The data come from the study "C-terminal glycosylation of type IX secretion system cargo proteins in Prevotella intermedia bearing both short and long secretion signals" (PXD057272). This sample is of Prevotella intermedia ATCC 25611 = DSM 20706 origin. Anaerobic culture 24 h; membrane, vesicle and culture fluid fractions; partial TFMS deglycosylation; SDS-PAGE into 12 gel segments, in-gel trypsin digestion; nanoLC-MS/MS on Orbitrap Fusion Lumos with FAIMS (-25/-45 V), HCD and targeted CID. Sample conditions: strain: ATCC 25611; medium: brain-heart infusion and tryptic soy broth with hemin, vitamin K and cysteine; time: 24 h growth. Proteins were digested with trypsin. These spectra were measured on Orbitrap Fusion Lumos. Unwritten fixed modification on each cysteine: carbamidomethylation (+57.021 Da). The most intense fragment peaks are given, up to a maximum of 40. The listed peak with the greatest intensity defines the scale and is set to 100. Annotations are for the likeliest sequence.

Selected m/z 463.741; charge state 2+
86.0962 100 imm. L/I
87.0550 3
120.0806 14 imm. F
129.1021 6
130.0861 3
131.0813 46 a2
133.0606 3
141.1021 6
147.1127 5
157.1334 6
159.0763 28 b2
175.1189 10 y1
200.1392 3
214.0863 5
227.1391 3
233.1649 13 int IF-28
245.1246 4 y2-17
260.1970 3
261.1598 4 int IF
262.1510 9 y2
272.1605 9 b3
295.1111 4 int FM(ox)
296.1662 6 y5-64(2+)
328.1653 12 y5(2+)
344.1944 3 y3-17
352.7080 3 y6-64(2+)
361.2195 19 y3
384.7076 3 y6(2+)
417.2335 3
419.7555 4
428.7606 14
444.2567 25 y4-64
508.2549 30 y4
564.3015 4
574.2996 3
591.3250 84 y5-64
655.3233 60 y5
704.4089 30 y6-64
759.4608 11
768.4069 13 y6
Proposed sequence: SAIFM(ox)VSR (near certain)
Modifications: oxidation on M5
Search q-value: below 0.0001
Protein: Succinate--CoA ligase [ADP-forming] subunit beta (sucC, A0A1P8JJ18)
Residues: 113-120
Measured neutral mass: 925.467 Da